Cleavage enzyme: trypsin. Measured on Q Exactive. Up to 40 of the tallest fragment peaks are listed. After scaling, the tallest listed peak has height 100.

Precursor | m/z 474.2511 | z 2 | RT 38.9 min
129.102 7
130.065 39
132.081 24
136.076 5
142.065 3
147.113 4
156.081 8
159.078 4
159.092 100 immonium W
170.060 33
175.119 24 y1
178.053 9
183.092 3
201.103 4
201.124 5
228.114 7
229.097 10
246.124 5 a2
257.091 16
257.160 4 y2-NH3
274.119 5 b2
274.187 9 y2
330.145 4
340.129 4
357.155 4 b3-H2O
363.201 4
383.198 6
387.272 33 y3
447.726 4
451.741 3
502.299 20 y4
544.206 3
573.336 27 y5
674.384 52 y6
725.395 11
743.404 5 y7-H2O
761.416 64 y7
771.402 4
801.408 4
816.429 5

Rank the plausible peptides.
WSTADLVR, probability 99%

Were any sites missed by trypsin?
The peptide contains none.